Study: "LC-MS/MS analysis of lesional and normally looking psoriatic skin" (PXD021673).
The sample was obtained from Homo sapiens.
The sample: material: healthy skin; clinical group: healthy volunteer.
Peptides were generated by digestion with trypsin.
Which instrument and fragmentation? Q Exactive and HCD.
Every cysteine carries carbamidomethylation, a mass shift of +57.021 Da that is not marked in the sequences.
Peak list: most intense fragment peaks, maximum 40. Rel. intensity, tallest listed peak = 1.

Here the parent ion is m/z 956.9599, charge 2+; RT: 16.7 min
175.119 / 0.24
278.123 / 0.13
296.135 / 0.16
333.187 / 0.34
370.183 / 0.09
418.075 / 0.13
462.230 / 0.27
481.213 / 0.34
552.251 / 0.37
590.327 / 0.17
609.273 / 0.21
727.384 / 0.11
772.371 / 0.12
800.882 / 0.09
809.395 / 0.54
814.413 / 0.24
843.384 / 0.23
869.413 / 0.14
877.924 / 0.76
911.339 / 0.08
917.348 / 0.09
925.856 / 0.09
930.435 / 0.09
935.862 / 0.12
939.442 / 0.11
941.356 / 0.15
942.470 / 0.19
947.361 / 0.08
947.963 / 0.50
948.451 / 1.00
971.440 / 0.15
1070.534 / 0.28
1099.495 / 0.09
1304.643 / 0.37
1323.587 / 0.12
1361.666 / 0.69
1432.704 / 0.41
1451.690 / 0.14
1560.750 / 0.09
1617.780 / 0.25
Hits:
1) SAHGQAGPHQQSHKESAR (very strong, 99%)
Error: +0.2 ppm | Intensity explained: 84% | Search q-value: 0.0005 | Protein's organism: Homo sapiens | Measured neutral mass: 1911.905 Da | Termini: one end was not made by the enzyme | Order not shown by the fragments: S1-A2, P8-H9, S16-A17
Peak identities:
175.119 / 0.24 y1
278.123 / 0.13 b3-H2O
296.135 / 0.16 b3
333.187 / 0.34 y3
370.183 / 0.09 unassigned
418.075 / 0.13 unassigned
462.230 / 0.27 y4
481.213 / 0.34 b5
552.251 / 0.37 b6
590.327 / 0.17 y5
609.273 / 0.21 b7
727.384 / 0.11 y6
772.371 / 0.12 y14-NH3(2+)
800.882 / 0.09 y15-NH3(2+)
809.395 / 0.54 y15(2+)
814.413 / 0.24 y7
843.384 / 0.23 b9
869.413 / 0.14 y16-NH3(2+)
877.924 / 0.76 y16(2+)
911.339 / 0.08 unassigned
917.348 / 0.09 unassigned
925.856 / 0.09 unassigned
930.435 / 0.09 unassigned
935.862 / 0.12 unassigned
939.442 / 0.11 unassigned
941.356 / 0.15 unassigned
942.470 / 0.19 y8
947.361 / 0.08 unassigned
947.963 / 0.50 unassigned
948.451 / 1.00 prec-NH3(2+)
971.440 / 0.15 b10
1070.534 / 0.28 y9
1099.495 / 0.09 b11
1304.643 / 0.37 y11
1323.587 / 0.12 b13
1361.666 / 0.69 y12
1432.704 / 0.41 y13
1451.690 / 0.14 b14
1560.750 / 0.09 y14
1617.780 / 0.25 y15